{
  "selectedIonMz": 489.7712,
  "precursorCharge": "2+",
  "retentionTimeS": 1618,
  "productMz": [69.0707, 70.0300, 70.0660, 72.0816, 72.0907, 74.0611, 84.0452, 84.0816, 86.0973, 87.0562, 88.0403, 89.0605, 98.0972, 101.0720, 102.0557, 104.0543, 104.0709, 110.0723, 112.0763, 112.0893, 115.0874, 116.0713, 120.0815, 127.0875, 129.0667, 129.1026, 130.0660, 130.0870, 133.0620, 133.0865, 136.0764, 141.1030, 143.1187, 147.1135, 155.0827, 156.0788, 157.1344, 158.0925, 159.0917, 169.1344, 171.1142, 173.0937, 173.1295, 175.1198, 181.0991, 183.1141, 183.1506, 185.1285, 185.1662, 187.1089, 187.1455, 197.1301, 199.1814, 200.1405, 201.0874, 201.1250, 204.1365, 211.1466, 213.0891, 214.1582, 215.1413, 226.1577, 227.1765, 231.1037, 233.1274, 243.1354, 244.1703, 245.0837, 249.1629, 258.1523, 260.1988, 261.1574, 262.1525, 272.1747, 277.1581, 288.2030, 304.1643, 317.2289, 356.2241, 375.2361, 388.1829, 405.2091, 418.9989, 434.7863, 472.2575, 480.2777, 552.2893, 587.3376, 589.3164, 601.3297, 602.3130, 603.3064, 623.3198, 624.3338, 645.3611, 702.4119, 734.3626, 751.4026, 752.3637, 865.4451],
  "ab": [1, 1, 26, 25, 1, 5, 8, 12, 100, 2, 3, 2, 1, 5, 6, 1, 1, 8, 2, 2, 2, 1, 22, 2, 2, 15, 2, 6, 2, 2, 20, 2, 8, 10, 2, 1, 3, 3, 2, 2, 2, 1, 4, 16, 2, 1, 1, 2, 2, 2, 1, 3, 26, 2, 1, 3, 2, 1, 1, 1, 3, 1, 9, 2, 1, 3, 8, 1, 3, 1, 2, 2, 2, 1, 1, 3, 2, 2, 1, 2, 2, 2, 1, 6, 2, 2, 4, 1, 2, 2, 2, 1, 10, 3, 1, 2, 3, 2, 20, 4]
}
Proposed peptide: LLEAFTER
How sure: 98%
PTMs: none
Molecular formula: C44H71N11O14
Calculated mass: 977.5182 Da
Share of listed intensity explained: 48%
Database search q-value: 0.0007
From protein: Golgi-specific brefeldin A-resistance guanine nucleotide exchange factor 1 (GBF1, Q92538)
Position in protein: 802-809
Precursor neutral mass: 977.528 Da
Assignments: 74.06 [imm T]; 84.05 [imm E-H2O]; 86.10 [imm L/I]; 102.06 [imm E]; 112.09 [imm R-NH3]; 120.08 [imm F]; 158.09 [y(1)-NH3+]; 173.09 [EA-CO internal]; 175.12 [y(1)+]; 199.18 [a(2)+]; 201.09 [EA internal]; 215.14 [LE-CO internal]; 227.18 [b(2)+]; 243.14 [LE internal]; 304.16 [y(2)+]; 356.22 [b(3)+]; 388.18 [y(3)-NH3+]; 405.21 [y(3)+]; 552.29 [y(4)+]; 623.32 [y(5)+]; 752.36 [y(6)+]; 865.45 [y(7)+]

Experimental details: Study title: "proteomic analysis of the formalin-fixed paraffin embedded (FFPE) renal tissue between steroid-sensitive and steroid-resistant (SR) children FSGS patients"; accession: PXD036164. Sample origin: Homo sapiens. Recorded for this sample: material: kidney biopsy, formalin-fixed paraffin-embedded; clinical group: focal segmental glomerulosclerosis (children). The peptides result from digestion with trypsin. The peptide ions were fragmented by HCD; the mass spectrometer was Q Exactive HF.